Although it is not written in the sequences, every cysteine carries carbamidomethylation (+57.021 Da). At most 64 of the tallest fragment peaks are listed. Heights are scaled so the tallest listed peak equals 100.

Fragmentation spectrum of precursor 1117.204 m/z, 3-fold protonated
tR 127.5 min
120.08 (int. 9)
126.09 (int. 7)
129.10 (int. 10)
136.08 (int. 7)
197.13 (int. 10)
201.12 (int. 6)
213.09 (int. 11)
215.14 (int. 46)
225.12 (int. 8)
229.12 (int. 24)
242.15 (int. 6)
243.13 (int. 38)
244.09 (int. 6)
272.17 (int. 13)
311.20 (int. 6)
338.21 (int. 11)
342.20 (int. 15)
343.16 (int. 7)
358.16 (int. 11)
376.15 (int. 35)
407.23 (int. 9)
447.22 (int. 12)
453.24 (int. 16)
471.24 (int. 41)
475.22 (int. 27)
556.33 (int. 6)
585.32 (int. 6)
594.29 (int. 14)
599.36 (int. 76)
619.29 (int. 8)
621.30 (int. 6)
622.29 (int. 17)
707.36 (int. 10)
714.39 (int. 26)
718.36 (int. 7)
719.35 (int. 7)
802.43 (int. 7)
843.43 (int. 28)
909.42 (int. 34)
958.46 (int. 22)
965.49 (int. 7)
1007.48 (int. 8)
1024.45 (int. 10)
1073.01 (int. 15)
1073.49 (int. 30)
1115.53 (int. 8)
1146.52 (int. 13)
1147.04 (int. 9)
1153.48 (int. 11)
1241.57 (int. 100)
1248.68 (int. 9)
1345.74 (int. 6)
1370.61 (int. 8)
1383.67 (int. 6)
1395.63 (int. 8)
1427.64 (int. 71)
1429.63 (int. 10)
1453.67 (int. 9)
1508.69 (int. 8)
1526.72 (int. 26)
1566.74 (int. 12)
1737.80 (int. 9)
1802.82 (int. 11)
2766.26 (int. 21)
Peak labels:
272.17	y2 +PR
599.36	y6
714.39	y7 +N[Deamidated]
843.43	y8 +E
958.46	y9 +D
1073.49	y10 +D
1241.57	y12 +PA
621.30	y12++
1370.61	y13 +E
1427.64	y14 +G
1526.72	y15 +V
1146.52	y22++
2766.26	y26
243.13	b2 +EI
471.24	b4 +LD
1508.69	y15-H2O
1737.80	y18-CH4SO
225.12	b2-H2O
338.21	b3-H2O
453.24	b4-H2O
215.14	a2
197.13	int(PV)
201.12	int(LD-CO)
213.09	int(PD)
229.12	int(LD)
244.09	int(N[Deamidated]GA)
342.20	int(ILD)
376.15	int(PDY)
475.22	int(PDYV)
619.29	int(PVFGM[Oxidation]A)
622.29	int(PDYVF)
120.08	F immonium
136.08	Y immonium
Candidates, best first:
  EILDLPDYVFPVFGM[Oxidation]AVGEPADDEN[Deamidated]GAAKPR (prob. 0.98)
Modifications: oxidation on M15 and deamidation on N25
Calculated monoisotopic mass: 3348.5860 Da
Intensity explained: 73%
Backbone bonds with an ion: 14 of 30
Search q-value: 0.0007
Protein: NADPH-dependent oxidoreductase (nfrA, Q99WJ6)
Protein's organism: Staphylococcus aureus
Residues whose order the peaks leave open: E1-I2, L3-D4, P6-V9, F10-A16, P20-A21, G26-K29, P30-R31

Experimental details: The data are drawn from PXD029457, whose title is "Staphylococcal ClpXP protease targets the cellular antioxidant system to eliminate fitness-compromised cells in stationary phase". Source species: Staphylococcus aureus. Proteins were cut into peptides with trypsin. Tandem mass spectra were obtained on Orbitrap Fusion Lumos.